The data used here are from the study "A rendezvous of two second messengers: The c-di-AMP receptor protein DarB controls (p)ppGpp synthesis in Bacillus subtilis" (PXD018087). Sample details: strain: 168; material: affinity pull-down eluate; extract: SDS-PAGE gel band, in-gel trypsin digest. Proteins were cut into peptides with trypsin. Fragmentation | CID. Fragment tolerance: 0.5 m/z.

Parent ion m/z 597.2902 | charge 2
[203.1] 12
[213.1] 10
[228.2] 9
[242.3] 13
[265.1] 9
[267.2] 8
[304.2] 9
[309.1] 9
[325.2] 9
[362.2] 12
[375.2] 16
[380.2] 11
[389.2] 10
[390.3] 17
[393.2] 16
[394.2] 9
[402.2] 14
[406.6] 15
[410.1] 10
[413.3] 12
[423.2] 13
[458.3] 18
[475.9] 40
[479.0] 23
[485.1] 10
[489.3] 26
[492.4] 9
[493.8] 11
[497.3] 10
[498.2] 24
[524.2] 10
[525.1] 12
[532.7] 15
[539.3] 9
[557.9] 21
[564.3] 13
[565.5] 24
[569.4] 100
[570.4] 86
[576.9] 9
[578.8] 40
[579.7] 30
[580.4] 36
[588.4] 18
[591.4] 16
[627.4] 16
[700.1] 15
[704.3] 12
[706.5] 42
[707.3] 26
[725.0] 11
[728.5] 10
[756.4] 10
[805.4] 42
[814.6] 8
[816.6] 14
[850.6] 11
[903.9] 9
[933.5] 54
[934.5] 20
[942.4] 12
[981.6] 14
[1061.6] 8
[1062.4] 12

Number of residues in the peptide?
Its length is 10 residues.

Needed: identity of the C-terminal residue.
Lysine, symbol K.

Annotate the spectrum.
y2-H2O at 242.3 | y3 at 375.2 | b3 at 389.2 | prec-H2O 2+ at 588.4 | y5 at 591.4 | y6 at 706.5 | y7 at 805.4 | y8 at 933.5

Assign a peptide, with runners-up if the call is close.
M[Oxidation]LQVDSEDLK
Match confidence: firm, 99%